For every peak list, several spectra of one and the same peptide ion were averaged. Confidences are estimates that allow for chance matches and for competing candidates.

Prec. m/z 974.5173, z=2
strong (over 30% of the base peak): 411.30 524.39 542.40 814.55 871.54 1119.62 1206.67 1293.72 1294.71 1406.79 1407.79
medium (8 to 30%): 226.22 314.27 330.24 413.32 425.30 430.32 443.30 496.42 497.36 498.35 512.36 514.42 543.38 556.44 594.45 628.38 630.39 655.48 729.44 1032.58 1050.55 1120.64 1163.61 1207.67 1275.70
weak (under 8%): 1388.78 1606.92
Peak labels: 226.22 [y2-H2O], 314.27 [a3], 411.30 [b4-H2O], 514.42 [a5], 524.39 [b5-H2O], 542.40 [b5], 543.38 [b5 isotope], 628.38 [y6-H2O], 655.48 [b6], 814.55 [y8], 871.54 [y9], 1119.62 [y11], 1120.64 [y11 isotope], 1206.67 [y12], 1207.67 [y12 isotope], 1275.70 [y13-H2O], 1293.72 [y13], 1294.71 [y13 isotope], 1388.78 [y14-H2O], 1406.79 [y14], 1407.79 [y14 isotope], 1606.92 [y16]
Ranking:
  IVESIISSFTGPASSEVPK	0.90
PTMs: none | Intensity explained: 79%

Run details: The sample originates from Zea mays. Ion dissociation was performed by HCD. Fragment masses are of low resolution, good to about 0.5 m/z.